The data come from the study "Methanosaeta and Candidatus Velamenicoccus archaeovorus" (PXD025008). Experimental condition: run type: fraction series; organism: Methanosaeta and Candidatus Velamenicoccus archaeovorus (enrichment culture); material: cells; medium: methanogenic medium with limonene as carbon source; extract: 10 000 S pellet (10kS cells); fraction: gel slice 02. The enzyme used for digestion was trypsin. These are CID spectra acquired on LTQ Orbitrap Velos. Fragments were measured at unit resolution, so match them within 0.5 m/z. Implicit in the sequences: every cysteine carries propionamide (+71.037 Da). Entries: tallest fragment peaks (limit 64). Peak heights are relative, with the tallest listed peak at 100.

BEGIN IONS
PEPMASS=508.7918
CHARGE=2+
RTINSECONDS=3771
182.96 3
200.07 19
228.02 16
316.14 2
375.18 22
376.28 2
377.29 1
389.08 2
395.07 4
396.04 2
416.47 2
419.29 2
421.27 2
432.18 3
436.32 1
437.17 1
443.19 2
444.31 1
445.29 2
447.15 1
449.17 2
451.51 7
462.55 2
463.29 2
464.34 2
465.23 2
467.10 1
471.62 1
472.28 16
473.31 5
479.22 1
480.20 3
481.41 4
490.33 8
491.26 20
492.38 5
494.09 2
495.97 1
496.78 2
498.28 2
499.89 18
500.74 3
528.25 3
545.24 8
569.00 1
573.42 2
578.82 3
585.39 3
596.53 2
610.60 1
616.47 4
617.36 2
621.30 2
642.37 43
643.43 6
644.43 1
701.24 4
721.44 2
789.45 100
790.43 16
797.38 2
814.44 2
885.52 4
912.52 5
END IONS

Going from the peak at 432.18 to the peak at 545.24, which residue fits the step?
Taking the difference yields 113.06, in agreement with leucine or isoleucine (L/I), residue mass 113.08.

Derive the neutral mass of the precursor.
(m/z − 1.00728) × 2 = 1015.569 Da.

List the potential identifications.
NLFGLPLDK
Reliability: 99%

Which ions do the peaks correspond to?
* 472.28 = y4
* 585.39 = y5
* 642.37 = y6
* 789.45 = y7
* 228.02 = b2
* 432.18 = b4
* 545.24 = b5
* 885.52 = y8-17
* 528.25 = b5-17
* 200.07 = a2
* 375.18 = y3 or b3
* 499.89 = p-18^2+
* 473.31 = y4 13C
* 643.43 = y6 13C
* 790.43 = y7 13C

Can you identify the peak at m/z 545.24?
m/z 545.24: b5, the first 5 residues (NLFGL), charge 1+.

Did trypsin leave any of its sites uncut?
Count: 0.

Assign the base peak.
You are looking at y7 at m/z 789.45, which corresponds to the last 7 residues (FGLPLDK), charge 1+.